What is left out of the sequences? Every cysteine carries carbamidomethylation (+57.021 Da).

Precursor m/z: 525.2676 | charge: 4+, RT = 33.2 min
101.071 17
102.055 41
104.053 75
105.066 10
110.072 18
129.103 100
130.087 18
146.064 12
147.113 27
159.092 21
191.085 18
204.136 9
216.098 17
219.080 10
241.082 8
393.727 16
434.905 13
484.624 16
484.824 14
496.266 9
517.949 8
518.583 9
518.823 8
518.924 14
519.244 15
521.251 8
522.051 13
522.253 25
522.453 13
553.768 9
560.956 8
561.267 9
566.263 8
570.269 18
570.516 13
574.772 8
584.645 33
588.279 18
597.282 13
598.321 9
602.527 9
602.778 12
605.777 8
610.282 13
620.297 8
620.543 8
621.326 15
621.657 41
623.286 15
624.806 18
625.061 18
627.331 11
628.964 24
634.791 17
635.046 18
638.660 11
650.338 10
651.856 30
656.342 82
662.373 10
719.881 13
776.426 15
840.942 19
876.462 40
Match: MSQAELDKQAARQHNTAAK
Confidence in the match: 0.99
Elemental formula: C85H144N30O30S; Precursor error: +1.3 ppm; Matched intensity: 50%; Bond coverage: 10 of 18; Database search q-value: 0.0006; Neutral mass: 2097.041 Da
What each peak is:
y1: 147.113
y11++: 598.321
y12++: 662.373
y13++: 719.881
y14++: 776.426
y14+++: 517.949
y15++: 840.942
y15+++: 560.956
y16++: 876.462
y16+++: 584.645
y17+++: 627.331
y18+++: 656.342
b2: 219.080
b15+++: 570.269
y1-H2O: 129.103
y1-NH3: 130.087
a2: 191.085
imm Q: 101.071
imm E: 102.055
imm M: 104.053
imm H: 110.072

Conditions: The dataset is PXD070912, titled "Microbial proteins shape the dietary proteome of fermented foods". Conditions of this sample: material: tempeh; extract: SDS lysate, S-Trap tryptic peptides. The proteins underwent trypsin digestion. Peptides were fragmented with HCD and the spectra were recorded on Orbitrap Exploris 480.